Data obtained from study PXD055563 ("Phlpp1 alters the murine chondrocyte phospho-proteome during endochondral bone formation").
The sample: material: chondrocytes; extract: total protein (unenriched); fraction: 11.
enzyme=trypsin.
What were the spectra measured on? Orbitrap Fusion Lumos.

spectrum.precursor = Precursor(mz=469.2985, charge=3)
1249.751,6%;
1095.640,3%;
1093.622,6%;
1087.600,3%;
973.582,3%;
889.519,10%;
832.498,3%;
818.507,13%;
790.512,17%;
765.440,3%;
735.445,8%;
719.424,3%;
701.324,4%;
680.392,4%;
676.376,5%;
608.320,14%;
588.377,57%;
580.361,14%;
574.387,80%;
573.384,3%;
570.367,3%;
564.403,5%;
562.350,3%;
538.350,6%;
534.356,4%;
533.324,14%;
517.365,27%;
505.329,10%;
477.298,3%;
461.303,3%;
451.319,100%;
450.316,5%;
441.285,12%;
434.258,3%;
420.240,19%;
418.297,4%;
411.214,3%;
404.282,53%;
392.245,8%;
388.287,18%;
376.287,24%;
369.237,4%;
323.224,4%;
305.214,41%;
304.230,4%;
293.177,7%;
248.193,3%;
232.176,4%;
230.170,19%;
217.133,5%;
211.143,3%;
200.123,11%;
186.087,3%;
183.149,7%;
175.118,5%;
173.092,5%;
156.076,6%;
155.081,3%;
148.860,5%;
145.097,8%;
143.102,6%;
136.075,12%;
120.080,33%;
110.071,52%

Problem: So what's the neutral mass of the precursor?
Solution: That works out to 1404.874 Da: (m/z − 1.00728) × 3.

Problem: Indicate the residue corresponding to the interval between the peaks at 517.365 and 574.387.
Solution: The spacing comes out at 57.022. That corresponds to glycine (G), residue mass 57.021.

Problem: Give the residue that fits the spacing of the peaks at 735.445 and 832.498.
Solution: The peaks are 97.053 apart, matching proline (P) with residue mass 97.053.

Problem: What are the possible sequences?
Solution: [+304.2071]-VLGPFHK[+304.2071] (confidence 0.99)

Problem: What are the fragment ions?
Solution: [(110.071, "imm. H"), (120.080, "imm. F"), (155.081, "internal-GP"), (305.214, "intact tag"), (376.287, "a1"), (404.282, "b1"), (451.319, "y1"), (517.365, "b2"), (570.367, "y2-H2O"), (574.387, "b3"), (588.377, "y2"), (735.445, "y3"), (790.512, "a5"), (818.507, "b5"), (832.498, "y4"), (889.519, "y5")]